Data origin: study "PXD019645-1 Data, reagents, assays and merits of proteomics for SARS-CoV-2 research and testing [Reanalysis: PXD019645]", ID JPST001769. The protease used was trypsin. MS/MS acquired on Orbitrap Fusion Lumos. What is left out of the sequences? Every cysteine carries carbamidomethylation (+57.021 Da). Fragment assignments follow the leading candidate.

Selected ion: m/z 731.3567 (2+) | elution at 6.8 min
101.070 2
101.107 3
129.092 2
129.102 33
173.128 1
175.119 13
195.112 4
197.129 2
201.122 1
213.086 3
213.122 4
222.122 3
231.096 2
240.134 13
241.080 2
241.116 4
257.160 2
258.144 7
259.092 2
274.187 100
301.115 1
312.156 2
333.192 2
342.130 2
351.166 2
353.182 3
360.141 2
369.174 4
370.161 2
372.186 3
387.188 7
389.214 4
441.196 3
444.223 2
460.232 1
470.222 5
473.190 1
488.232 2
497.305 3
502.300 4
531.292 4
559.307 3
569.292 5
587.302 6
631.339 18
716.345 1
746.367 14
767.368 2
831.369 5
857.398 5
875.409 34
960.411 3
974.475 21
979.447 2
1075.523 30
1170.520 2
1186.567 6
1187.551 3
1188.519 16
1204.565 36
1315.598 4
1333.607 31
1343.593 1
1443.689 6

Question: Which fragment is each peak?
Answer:
* 175.119 = y1
* 274.187 = y2
* 389.214 = y3
* 502.300 = y4
* 631.339 = y5
* 746.367 = y6
* 875.409 = y7
* 974.475 = y8
* 1075.523 = y9
* 1204.565 = y10
* 1333.607 = y11
* 258.144 = b2
* 387.188 = b3
* 488.232 = b4
* 587.302 = b5
* 716.345 = b6
* 831.369 = b7
* 960.411 = b8
* 1188.519 = b10
* 257.160 = y2-NH3
* 372.186 = y3-NH3
* 857.398 = y7-H2O
* 1186.567 = y10-H2O
* 1315.598 = y11-H2O
* 240.134 = b2-H2O
* 241.116 = b2-NH3
* 369.174 = b3-H2O
* 370.161 = b3-NH3
* 470.222 = b4-H2O
* 569.292 = b5-H2O
* 1170.520 = b10-H2O
* 101.107 = a1
* 559.307 = a5
* 173.128 = internal-TV-CO
* 201.122 = internal-TV
* 213.086 = internal-ET-H2O
* 231.096 = internal-ET
* 241.080 = internal-EE-H2O
* 259.092 = internal-EE
* 342.130 = internal-EET-H2O
* 360.141 = internal-EET
* 473.190 = internal-VEDE

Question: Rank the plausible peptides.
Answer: KEETVEDEIDVR
Match confidence: 99%